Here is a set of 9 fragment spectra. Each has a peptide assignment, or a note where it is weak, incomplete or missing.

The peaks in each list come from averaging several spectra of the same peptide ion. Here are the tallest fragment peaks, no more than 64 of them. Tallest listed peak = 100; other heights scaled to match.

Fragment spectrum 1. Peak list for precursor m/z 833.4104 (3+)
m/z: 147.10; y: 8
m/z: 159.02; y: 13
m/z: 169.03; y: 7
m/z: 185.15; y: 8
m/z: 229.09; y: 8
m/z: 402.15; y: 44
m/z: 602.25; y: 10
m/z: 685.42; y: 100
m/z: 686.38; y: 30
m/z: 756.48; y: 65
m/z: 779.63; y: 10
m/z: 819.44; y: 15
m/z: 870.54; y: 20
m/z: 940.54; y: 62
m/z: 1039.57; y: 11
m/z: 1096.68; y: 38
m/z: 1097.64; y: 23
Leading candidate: FC[+57.0215]M[+15.9949]FNDDVQGTAGVALAGLLGAVR (90%)
Formula: C108H172N30O34S2; Intensity explained: 83%; Backbone bonds with an ion: 7 of 23; Residues whose order the peaks leave open: F1-F4, N5-A12, A15-L16, G18-L20, G21-R24
Peak identities: y4 (402.15), b4 (602.25), y7 (685.42), y7 isotope (686.38), y8 (756.48), b14 2+ (779.63), y10 (940.54), y11 (1039.57), y12 (1096.68), y12 isotope (1097.64)

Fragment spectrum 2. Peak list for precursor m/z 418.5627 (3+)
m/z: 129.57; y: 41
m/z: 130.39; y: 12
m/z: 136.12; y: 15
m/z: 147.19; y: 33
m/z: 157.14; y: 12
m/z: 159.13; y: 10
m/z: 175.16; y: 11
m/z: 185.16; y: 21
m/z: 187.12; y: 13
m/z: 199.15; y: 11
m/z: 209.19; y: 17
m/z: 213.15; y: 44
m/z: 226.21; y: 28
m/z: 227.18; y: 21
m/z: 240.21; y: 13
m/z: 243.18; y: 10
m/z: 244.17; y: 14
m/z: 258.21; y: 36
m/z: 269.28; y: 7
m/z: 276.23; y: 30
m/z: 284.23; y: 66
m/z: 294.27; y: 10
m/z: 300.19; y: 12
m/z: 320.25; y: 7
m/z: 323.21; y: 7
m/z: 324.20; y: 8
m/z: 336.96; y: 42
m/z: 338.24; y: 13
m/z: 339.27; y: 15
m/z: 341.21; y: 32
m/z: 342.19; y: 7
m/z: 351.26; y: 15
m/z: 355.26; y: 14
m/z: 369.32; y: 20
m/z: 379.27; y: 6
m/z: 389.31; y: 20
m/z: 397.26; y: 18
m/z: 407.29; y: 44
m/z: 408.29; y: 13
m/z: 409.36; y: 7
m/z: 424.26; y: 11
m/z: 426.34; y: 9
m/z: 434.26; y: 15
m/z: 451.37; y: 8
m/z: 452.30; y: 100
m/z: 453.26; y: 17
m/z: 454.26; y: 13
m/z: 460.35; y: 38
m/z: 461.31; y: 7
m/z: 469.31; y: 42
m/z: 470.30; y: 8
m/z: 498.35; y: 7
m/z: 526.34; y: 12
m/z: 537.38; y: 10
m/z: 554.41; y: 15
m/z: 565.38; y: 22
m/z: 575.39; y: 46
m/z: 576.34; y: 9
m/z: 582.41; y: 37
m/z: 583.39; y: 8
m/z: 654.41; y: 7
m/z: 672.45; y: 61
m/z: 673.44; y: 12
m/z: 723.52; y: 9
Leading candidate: KPENLPDALEK (99%)
Formula: C55H92N14O19; Intensity explained: 45%; Backbone bonds with an ion: 9 of 10; Residues whose order the peaks leave open: K1-P2
Peak identities: y1 (147.19), b2-NH3 (209.19), b2 (226.21), y2 (276.23), y6 2+ (336.96), b3-NH3 (338.24), b3 (355.26), y3 (389.31), b4-NH3 (452.30), b4-NH3 isotope (453.26), y4 (460.35), y4 isotope (461.31), b4 (469.31), b4 isotope (470.30), y5 (575.39), y5 isotope (576.34), b5 (582.41), b5 isotope (583.39), y6-H2O (654.41), y6 (672.45), y6 isotope (673.44)

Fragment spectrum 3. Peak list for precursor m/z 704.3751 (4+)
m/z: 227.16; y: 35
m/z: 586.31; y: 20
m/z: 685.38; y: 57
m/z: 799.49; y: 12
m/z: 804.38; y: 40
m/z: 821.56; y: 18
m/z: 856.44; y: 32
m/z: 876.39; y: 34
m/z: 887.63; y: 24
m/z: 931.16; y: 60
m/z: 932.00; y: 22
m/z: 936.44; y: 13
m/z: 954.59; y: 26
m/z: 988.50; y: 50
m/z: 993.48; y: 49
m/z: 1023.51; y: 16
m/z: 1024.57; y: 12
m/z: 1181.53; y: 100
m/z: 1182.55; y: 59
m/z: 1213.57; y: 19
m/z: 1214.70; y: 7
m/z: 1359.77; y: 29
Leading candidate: KLNTEVLGVSIDSVFSHLAWVQTDR (90%)
Formula: C126H200N34O39; Intensity explained: 46%; Backbone bonds with an ion: 7 of 24; Residues whose order the peaks leave open: K1-E5, L7-V9, I11-V14, F15-H17, L18-A19, W20-R25
Peak identities: b5 (586.31), b6 (685.38), y6 (804.38), y15 2+ (887.63), y16 2+ (931.16), b9-H2O (936.44), b9 (954.59), y8 (988.50), b10-H2O (1023.51), y11 (1359.77)

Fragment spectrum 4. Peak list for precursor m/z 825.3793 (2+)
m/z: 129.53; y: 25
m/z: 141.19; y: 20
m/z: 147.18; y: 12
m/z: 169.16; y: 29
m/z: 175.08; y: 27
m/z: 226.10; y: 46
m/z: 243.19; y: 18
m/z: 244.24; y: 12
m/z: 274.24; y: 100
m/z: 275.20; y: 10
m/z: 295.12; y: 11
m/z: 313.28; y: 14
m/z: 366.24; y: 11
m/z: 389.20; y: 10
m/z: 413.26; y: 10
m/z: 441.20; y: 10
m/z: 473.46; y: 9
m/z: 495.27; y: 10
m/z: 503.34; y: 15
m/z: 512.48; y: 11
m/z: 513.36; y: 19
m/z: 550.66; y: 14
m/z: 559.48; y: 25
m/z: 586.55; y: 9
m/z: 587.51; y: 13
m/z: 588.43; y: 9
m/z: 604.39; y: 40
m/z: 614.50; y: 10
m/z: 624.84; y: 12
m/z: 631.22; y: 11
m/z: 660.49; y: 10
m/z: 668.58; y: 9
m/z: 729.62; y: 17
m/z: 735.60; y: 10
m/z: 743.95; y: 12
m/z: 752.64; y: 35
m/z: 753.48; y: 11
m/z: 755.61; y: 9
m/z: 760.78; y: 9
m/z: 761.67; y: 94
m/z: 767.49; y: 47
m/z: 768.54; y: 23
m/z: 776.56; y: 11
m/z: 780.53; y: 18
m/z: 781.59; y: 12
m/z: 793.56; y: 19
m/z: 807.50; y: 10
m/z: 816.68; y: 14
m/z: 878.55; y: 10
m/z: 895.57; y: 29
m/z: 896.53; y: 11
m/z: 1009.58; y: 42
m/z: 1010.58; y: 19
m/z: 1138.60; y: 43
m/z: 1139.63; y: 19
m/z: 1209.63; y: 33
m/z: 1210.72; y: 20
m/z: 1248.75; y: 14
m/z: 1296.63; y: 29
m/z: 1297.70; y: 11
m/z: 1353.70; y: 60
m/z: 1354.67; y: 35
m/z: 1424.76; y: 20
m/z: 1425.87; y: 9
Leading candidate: GAPAGSAENQYTNDVR (99%)
Formula: C67H104N22O27; Intensity explained: 64%; Backbone bonds with an ion: 14 of 15; Residues whose order the peaks leave open: G1-A2
Peak identities: y1 (175.08), b3 (226.10), y2 (274.24), y3 (389.20), a6 (413.26), b6 (441.20), y4 (503.34), y5 (604.39), y14-H2O 2+ (752.64), y14 2+ (761.67), y6 (767.49), y6 isotope (768.54), precursor-H2O 2+ (816.68), y7-NH3 (878.55), y7 (895.57), y7 isotope (896.53), y8 (1009.58), y8 isotope (1010.58), y9 (1138.60), y9 isotope (1139.63), y10 (1209.63), y10 isotope (1210.72), y11 (1296.63), y11 isotope (1297.70), y12 (1353.70), y12 isotope (1354.67), y13 (1424.76), y13 isotope (1425.87)

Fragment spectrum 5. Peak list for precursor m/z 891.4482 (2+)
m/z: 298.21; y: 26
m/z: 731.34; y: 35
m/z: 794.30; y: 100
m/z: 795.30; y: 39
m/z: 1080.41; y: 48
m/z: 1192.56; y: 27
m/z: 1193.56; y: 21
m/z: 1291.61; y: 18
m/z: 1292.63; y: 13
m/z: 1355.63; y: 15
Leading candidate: IIAEYIWVGGSGM[+15.9949]DVR (90%)
Formula: C80H124N20O24S; Intensity explained: 67%; Backbone bonds with an ion: 4 of 15; Residues whose order the peaks leave open: I1-A3, I6-V8, G9-R16
Peak identities: b3 (298.21), y8 (794.30), y8 isotope (795.30), y11 (1192.56), y11 isotope (1193.56), y12 (1355.63)

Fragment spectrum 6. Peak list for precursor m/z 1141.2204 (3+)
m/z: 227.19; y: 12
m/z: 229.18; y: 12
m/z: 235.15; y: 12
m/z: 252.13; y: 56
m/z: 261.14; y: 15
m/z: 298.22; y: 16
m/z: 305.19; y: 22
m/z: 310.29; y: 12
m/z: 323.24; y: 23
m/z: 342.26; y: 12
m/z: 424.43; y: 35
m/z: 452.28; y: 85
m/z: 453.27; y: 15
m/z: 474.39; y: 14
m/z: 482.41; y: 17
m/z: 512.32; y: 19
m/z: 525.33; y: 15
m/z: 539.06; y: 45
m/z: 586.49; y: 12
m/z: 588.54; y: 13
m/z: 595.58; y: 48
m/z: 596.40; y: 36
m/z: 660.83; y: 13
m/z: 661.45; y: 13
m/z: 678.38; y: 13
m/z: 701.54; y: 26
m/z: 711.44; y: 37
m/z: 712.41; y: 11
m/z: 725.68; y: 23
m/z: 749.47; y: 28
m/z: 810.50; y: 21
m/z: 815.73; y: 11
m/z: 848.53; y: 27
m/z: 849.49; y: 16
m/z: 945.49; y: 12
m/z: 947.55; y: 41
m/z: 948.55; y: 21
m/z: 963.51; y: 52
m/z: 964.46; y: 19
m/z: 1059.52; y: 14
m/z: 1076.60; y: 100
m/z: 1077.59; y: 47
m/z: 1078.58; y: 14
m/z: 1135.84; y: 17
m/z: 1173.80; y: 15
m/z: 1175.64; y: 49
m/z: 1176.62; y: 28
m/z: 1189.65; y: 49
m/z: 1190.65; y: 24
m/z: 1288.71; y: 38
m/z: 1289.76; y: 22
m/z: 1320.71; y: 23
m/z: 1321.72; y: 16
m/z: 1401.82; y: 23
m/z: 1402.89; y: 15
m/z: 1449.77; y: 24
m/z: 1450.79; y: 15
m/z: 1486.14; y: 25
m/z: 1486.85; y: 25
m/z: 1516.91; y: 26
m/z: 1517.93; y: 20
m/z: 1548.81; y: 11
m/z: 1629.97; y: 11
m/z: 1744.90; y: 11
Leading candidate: HNAEPEAVDLLMEVEDLDLLVEHVDATNYK (99%)
Formula: C149H233N37O53S; Intensity explained: 87%; Backbone bonds with an ion: 24 of 29; Residues whose order the peaks leave open: H1-N2, P5-E6, V21-E22, Y29-K30
Peak identities: b2-NH3 (235.15), b2 (252.13), b3-H2O (305.19), y2 (310.29), b3 (323.24), y3 (424.43), b4 (452.28), b4 isotope (453.27), y8 2+ (474.39), b9 2+ (482.41), y4 (525.33), b10 2+ or y9 2+ (539.06), y10 2+ (588.54), b11 2+ (595.58), y5 (596.40), b12 2+ (660.83), b6 (678.38), y12 2+ or y18 3+ (701.54), y6 (711.44), y6 isotope (712.41), b13 2+ (725.68), b7 (749.47), y7 (810.50), y14 2+ (815.73), b8 (848.53), b8 isotope (849.49), b9-H2O (945.49), y8 (947.55), y8 isotope (948.55), b9 (963.51), b9 isotope (964.46), b10-NH3 or y9-NH3 (1059.52), y9 or b10 (1076.60), y20 2+ or b21 2+ (1173.80), y10 (1175.64), y10 isotope (1176.62), b11 (1189.65), b11 isotope (1190.65), y11 (1288.71), y11 isotope (1289.76), b12 (1320.71), b12 isotope (1321.72), y12 (1401.82), y12 isotope (1402.89), b13 (1449.77), b13 isotope (1450.79), y26 2+ (1486.14), y13 (1516.91), y13 isotope (1517.93), b14 (1548.81), y14 (1629.97), y15 (1744.90)

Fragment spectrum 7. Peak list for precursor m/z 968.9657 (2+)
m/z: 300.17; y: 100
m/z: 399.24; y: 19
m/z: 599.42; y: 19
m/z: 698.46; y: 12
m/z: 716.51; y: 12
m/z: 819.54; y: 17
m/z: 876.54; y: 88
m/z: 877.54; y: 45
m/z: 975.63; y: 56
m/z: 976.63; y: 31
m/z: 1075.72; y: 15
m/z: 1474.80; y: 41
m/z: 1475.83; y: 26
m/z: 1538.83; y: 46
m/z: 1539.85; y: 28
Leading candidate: GELVSDDM[+15.9949]VVGIIDEAMK (90%)
Formula: C81H137N19O31S2; Intensity explained: 82%; Backbone bonds with an ion: 6 of 17; Residues whose order the peaks leave open: G1-L3, S5-D7, M8-V9, I12-K18
Peak identities: b3 (300.17), b4 (399.24), b7-H2O (698.46), b7 (716.51), y7 (819.54), y8 (876.54), y8 isotope (877.54), y9 (975.63), y9 isotope (976.63), y14 (1538.83), y14 isotope (1539.85)

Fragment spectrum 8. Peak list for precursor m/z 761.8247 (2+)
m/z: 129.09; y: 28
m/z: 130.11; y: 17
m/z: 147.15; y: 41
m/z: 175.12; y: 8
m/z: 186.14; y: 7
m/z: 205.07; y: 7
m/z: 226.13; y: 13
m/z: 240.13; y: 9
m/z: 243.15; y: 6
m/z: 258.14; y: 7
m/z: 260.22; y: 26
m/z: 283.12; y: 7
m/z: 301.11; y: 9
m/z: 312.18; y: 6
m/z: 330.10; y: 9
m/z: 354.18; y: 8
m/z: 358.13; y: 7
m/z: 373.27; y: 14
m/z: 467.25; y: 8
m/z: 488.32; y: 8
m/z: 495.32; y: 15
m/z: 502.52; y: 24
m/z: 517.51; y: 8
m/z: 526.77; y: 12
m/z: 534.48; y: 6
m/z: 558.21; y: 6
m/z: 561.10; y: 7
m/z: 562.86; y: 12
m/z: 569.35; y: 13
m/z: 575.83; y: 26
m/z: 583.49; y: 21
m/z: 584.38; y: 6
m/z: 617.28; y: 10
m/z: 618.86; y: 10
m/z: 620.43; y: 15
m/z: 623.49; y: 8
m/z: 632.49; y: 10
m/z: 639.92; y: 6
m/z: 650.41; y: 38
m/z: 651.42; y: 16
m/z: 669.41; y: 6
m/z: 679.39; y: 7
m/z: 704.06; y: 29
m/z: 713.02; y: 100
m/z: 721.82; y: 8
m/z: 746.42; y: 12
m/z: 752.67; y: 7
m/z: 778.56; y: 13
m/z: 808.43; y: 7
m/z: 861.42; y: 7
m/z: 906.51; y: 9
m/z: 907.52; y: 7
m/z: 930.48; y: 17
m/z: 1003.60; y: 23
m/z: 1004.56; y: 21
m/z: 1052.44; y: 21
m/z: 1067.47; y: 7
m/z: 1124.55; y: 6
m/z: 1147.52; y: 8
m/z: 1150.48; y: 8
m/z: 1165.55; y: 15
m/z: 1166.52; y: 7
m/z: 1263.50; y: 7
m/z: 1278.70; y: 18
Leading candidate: GKDGHS[+79.9663]DEEDLLK (99%)
Formula: C59H96N17O28P; Intensity explained: 61%; Backbone bonds with an ion: 11 of 12; Residues whose order the peaks leave open: G1-K2
Peak identities: y1-H2O (129.09), y1 (147.15), b2 (186.14), y2-NH3 (243.15), y2 (260.22), b3-H2O (283.12), b3 (301.11), b4 (358.13), y3 (373.27), a5 (467.25), y4 (488.32), b5 (495.32), b10-H3PO4 2+ (526.77), y9-H3PO4 2+ (534.48), y10-H3PO4 2+ (562.86), b10 2+ (575.83), y9 2+ or b11-H3PO4 2+ (583.49), y5 (617.28), y11-H3PO4 2+ (620.43), b11 2+ (632.49), b12-H3PO4 2+ (639.92), y11 2+ (669.41), b7-H3PO4 (679.39), precursor-H3PO4 2+ (713.02), y6 (746.42), b8-H3PO4 (808.43), y7 (861.42), y8-H3PO4 (930.48), b10-H3PO4 (1052.44), y9-H3PO4 (1067.47), y10-H3PO4 (1124.55), y9-H2O (1147.52), b10 (1150.48), y9 or b11-H3PO4 (1165.55), b11 (1263.50), b12-H3PO4 (1278.70)

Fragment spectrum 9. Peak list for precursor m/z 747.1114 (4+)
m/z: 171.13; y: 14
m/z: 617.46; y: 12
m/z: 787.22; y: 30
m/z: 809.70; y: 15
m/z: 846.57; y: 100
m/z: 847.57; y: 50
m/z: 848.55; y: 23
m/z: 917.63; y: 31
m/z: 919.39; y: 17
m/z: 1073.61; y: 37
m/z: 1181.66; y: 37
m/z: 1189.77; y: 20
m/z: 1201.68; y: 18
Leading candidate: GSVYSPGQSATSPGHHAYQGAVTSWPLSR (60%)
Peak identities: y14 2+ (787.22), y7 (846.57), y7 isotope (847.57), y10 (1073.61), y11 (1201.68)

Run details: The biological material was derived from Zea mays. The technique used to fragment the peptides was HCD. Fragment masses are of low resolution, good to about 0.5 m/z.